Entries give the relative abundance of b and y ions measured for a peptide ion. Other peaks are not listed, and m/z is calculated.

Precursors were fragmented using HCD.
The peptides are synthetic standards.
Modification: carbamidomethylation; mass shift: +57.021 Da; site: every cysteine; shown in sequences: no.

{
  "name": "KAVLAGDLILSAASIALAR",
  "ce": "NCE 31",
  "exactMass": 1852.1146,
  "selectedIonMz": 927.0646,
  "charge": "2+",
  "mz": [175.1190, 200.1394, 246.1561, 299.2078, 359.2401, 412.2918, 430.2773, 483.3289, 540.3504, 630.3933, 655.3774, 701.4304, 768.4614, 772.4676, 859.4996, 881.5455, 972.5837, 994.6295, 1081.6616, 1085.6677, 1152.6987, 1198.7518, 1313.7787, 1370.8002, 1423.8519, 1441.8373, 1554.9214, 1653.9897, 1725.0269],
  "intensity": [20, 10, 6, 29, 4, 36, 9, 39, 10, 10, 33, 17, 28, 25, 65, 31, 100, 14, 4, 60, 4, 43, 25, 99, 3, 83, 45, 12, 8],
  "label": ["y1", "b2", "y2", "b3", "y3", "b4", "y4", "b5", "b6", "y6", "b7", "y7", "b8", "y8", "y9", "b9", "y10", "b10", "b11", "y11", "b12", "y12", "y13", "y14", "b15", "y15", "y16", "y17", "y18"]
}

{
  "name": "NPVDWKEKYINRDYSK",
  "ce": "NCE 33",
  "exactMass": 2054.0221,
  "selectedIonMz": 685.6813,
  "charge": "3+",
  "mz": [147.1128, 199.1077, 212.1030, 234.1448, 311.1714, 397.2082, 426.1983, 512.2351, 529.7669, 593.8144, 658.3357, 668.3362, 722.3832, 782.3792, 815.4229, 829.9179, 872.9363, 895.4632, 922.4705, 970.9969, 1058.5265, 1186.6215, 1315.6641],
  "intensity": [37, 4, 18, 18, 21, 24, 9, 4, 6, 10, 27, 18, 26, 20, 58, 6, 100, 23, 55, 22, 24, 6, 7],
  "label": ["y1", "y3²⁺", "b2", "y2", "b3", "y3", "b4", "y4", "y8²⁺", "y9²⁺", "y10²⁺", "y5", "y11²⁺", "y6", "y12²⁺", "b13²⁺", "y13²⁺", "y7", "y14²⁺", "y15²⁺", "y8", "y9", "y10"]
}

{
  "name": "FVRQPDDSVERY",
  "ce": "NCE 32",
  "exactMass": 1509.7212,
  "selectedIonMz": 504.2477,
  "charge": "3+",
  "mz": [182.0812, 247.1441, 266.1555, 314.6819, 338.1823, 372.1954, 403.2452, 429.7089, 467.2249, 490.7196, 531.3038, 566.2933, 632.7994, 653.3253, 665.3309, 682.3337, 743.3835, 768.3522, 858.4105, 883.3792, 945.4424, 980.4319],
  "intensity": [17, 8, 6, 2, 15, 4, 20, 2, 59, 8, 37, 35, 100, 58, 4, 59, 11, 50, 16, 16, 8, 8],
  "label": ["y1", "b2", "b4²⁺", "b5²⁺", "y2", "b6²⁺", "b3", "b7²⁺", "y3", "y8²⁺", "b4", "y4", "y10²⁺", "y5", "b11²⁺", "y11²⁺", "b6", "y6", "b7", "y7", "b8", "y8"]
}

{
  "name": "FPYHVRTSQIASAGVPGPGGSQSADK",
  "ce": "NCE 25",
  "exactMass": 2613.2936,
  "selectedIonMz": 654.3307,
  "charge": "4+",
  "mz": [147.1128, 245.1284, 262.1397, 333.1768, 408.1918, 420.2089, 423.7012, 452.2120, 463.2421, 500.7383, 505.9283, 545.2507, 548.2675, 550.2725, 558.7829, 571.3020, 590.3091, 615.3250, 635.2995, 644.3191, 650.8435, 692.3210, 693.3364, 694.3595, 729.8781, 749.3424, 749.8784, 758.3888, 790.7314, 800.4202, 807.9230, 846.3952, 884.9601, 903.4166, 1000.4694, 1515.7703],
  "intensity": [1, 1, 1, 1, 1, 1, 27, 3, 1, 100, 1, 1, 1, 1, 1, 1, 1, 2, 1, 1, 5, 2, 1, 4, 4, 4, 1, 50, 2, 1, 32, 7, 3, 6, 6, 1],
  "label": ["y1", "b2", "y2", "y3", "b3", "y4", "y9²⁺", "y10²⁺", "b12³⁺", "y11²⁺", "b14³⁺", "b4", "y5", "y12²⁺", "b9²⁺", "b16³⁺", "b17³⁺", "b10²⁺", "y6", "b5", "b11²⁺", "y7", "y16²⁺", "b12²⁺", "b13²⁺", "y8", "y17²⁺", "b14²⁺", "y24³⁺", "b6", "b15²⁺", "y9", "b17²⁺", "y10", "y11", "b14"]
}

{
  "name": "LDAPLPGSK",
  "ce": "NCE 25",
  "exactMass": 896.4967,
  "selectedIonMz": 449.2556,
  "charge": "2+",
  "mz": [147.1128, 229.1183, 251.1552, 299.6816, 300.1554, 335.2001, 388.2191, 397.2082, 501.3031, 510.2922, 598.3559, 669.3930, 784.4199],
  "intensity": [5, 97, 2, 23, 26, 31, 54, 3, 15, 3, 100, 74, 49],
  "label": ["y1", "b2", "y5²⁺", "y6²⁺", "b3", "y7²⁺", "y4", "b4", "y5", "b5", "y6", "y7", "y8"]
}

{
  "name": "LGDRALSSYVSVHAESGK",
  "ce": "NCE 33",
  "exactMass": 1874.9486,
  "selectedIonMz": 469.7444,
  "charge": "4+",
  "mz": [147.1128, 171.1128, 204.1343, 286.1397, 291.1663, 314.6561, 364.1903, 407.7063, 420.2089, 442.2408, 455.2332, 457.2405, 491.2460, 513.2780, 538.7722, 569.2883, 582.2882, 588.2955, 625.8042, 626.3621, 713.3940, 727.3734, 793.4021, 800.4261, 814.4053, 913.4738, 963.4894],
  "intensity": [60, 22, 20, 8, 27, 58, 19, 53, 22, 21, 7, 62, 59, 51, 27, 7, 46, 76, 11, 29, 20, 37, 7, 20, 100, 30, 8],
  "label": ["y1", "b2", "y2", "b3", "y3", "y6²⁺", "y7²⁺", "y8²⁺", "y4", "b4", "y13³⁺", "y9²⁺", "y5", "b5", "y10²⁺", "y16³⁺", "y11²⁺", "y17³⁺", "y12²⁺", "b6", "b7", "y7", "b15²⁺", "b8", "y8", "y9", "b9"]
}

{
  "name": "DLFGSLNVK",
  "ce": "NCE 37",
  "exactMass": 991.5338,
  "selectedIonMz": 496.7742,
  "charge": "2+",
  "mz": [147.1128, 229.1183, 246.1812, 360.2242, 376.1867, 473.3082, 560.3402, 617.3617, 764.4301],
  "intensity": [16, 40, 21, 30, 1, 12, 22, 100, 64],
  "label": ["y1", "b2", "y2", "y3", "b3", "y4", "y5", "y6", "y7"]
}

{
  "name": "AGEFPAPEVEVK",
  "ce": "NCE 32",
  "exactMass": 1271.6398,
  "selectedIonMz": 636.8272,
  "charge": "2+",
  "mz": [129.0659, 147.1128, 246.1812, 258.1085, 350.6974, 375.2238, 386.2160, 405.1768, 434.7424, 474.2922, 502.2296, 508.2766, 573.2667, 603.3348, 700.3876, 771.4247, 868.4775, 1015.5459, 1126.5415, 1144.5885, 1201.6100],
  "intensity": [22, 4, 6, 65, 8, 4, 1, 7, 19, 6, 2, 9, 1, 2, 50, 15, 100, 7, 1, 1, 1],
  "label": ["b2", "y1", "y2", "b3", "y6²⁺", "y3", "y7²⁺", "b4", "y8²⁺", "y4", "b5", "y9²⁺", "b6", "y5", "y6", "y7", "y8", "y9", "b11", "y10", "y11"]
}

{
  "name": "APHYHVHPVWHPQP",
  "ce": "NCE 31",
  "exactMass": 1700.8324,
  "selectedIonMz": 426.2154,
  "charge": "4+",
  "mz": [116.0706, 169.0972, 244.1292, 306.1561, 341.1819, 353.1770, 382.1979, 421.7065, 519.7670, 606.2783, 617.3174, 664.3202, 681.3362, 705.3467, 763.3886, 842.4056, 860.4413, 1038.5269, 1224.6061],
  "intensity": [100, 19, 2, 10, 24, 2, 3, 17, 8, 18, 3, 11, 11, 17, 2, 11, 4, 3, 3],
  "label": ["y1", "b2", "y2", "b3", "y3", "b6²⁺", "y6²⁺", "b7²⁺", "b9²⁺", "b5", "y10²⁺", "y5", "b11²⁺", "b6", "y6", "b7", "y7", "b9", "b10"]
}

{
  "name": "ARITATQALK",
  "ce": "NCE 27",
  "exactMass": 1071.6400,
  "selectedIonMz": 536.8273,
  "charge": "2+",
  "mz": [147.1128, 228.1455, 260.1969, 307.6847, 331.2340, 371.7140, 407.2325, 463.7745, 513.3143, 560.3402, 614.3621, 631.3774, 732.4250, 742.4206, 813.4577, 845.5091, 926.5418],
  "intensity": [41, 4, 27, 2, 16, 18, 31, 2, 6, 3, 10, 5, 7, 32, 100, 13, 76],
  "label": ["y1", "b2", "y2", "b6²⁺", "y3", "b7²⁺", "b8²⁺", "b9²⁺", "b5", "y5", "b6", "y6", "y7", "b7", "b8", "y8", "b9"]
}

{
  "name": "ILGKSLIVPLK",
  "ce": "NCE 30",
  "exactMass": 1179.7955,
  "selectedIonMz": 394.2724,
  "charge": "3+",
  "mz": [147.1128, 227.1754, 260.1969, 357.2496, 456.3181, 477.8210, 499.3239, 534.3630, 569.4021, 612.4079, 682.4861, 769.5182, 954.6346],
  "intensity": [33, 15, 18, 100, 30, 28, 7, 30, 10, 18, 11, 32, 9],
  "label": ["y1", "b2", "y2", "y3", "y4", "y9²⁺", "b5", "y10²⁺", "y5", "b6", "y6", "y7", "y9"]
}

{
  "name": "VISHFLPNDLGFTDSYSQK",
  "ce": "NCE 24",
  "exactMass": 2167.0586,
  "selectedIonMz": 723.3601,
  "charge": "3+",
  "mz": [147.1128, 213.1598, 275.1714, 362.2034, 397.7316, 414.6903, 437.2507, 454.7531, 488.2245, 512.2665, 516.7353, 525.2667, 568.8086, 573.2773, 584.3191, 597.3193, 612.2988, 630.7908, 670.8535, 697.4032, 721.3774, 727.3257, 736.3386, 822.4069, 828.3734, 908.4988, 975.4418, 978.4603, 1023.5258, 1032.4633, 1136.6099, 1145.5474, 1193.6313, 1260.5742, 1340.6997],
  "intensity": [4, 6, 3, 10, 3, 4, 2, 3, 13, 56, 3, 5, 10, 4, 12, 18, 15, 1, 4, 51, 6, 33, 14, 1, 63, 4, 22, 2, 61, 100, 11, 4, 23, 2, 3],
  "label": ["y1", "b2", "y2", "y3", "b7²⁺", "y7²⁺", "b4", "b8²⁺", "y8²⁺", "b9²⁺", "y9²⁺", "y4", "b10²⁺", "y10²⁺", "b5", "b11²⁺", "y5", "y11²⁺", "b12²⁺", "b6", "b13²⁺", "y6", "y13²⁺", "b15²⁺", "y7", "b8", "y8", "y17²⁺", "b9", "y9", "b10", "y10", "b11", "y11", "b12"]
}

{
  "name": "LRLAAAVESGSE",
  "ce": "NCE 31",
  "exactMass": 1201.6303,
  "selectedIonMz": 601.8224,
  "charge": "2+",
  "mz": [148.0604, 235.0925, 270.1924, 292.1139, 298.6976, 348.2318, 379.1460, 383.2765, 412.7531, 454.3136, 456.2691, 484.7798, 508.1885, 525.3508, 528.2958, 596.3879, 607.2570, 678.2941, 695.4563, 749.3312, 824.4988, 911.5309, 968.5524, 1055.5844, 1089.5535],
  "intensity": [86, 88, 5, 24, 3, 13, 33, 2, 16, 12, 6, 4, 13, 17, 6, 57, 5, 2, 98, 1, 100, 38, 52, 20, 1],
  "label": ["y1", "y2", "b2", "y3", "b6²⁺", "b7²⁺", "y4", "b3", "b8²⁺", "b4", "b9²⁺", "b10²⁺", "y5", "b5", "b11²⁺", "b6", "y6", "y7", "b7", "y8", "b8", "b9", "b10", "b11", "y11"]
}